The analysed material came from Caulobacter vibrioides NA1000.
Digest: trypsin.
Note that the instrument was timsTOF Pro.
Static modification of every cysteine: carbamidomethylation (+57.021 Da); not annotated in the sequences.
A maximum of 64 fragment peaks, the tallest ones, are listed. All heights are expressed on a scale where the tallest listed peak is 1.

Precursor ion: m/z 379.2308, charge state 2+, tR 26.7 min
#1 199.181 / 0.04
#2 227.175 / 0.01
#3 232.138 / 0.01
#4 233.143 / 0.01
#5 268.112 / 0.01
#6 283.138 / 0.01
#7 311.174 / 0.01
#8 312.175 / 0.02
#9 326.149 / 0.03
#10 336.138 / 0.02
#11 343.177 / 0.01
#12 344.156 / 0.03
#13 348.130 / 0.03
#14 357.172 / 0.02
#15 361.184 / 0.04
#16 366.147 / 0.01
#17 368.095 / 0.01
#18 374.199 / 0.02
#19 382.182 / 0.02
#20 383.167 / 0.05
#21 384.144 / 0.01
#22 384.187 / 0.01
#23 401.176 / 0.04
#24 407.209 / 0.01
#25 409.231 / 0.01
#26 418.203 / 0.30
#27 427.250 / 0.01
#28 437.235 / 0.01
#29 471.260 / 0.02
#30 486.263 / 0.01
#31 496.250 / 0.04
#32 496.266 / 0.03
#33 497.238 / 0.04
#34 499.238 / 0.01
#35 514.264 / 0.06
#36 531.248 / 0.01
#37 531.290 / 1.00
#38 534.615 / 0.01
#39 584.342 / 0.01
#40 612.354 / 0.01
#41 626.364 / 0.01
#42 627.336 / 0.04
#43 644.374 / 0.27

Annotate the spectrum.
232.138: y2, 361.184: y3, 418.203: y4, 531.290: y5, 644.374: y6, 227.175: b2, 343.177: y3-H2O, 344.156: y3-NH3, 401.176: y4-NH3, 514.264: y5-NH3, 626.364: y6-H2O, 199.181: a2

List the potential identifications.
* LLLGEGR, probability 0.98

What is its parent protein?
Histidine--tRNA ligase (hisS, Q9A2P3), residues 217 to 223.

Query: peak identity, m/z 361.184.
m/z 361.184 is due to y3, that is, the last 3 residues (EGR), charge 1+.

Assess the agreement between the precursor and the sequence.
Error in ppm: -3.1 (calculated m/z 379.2320).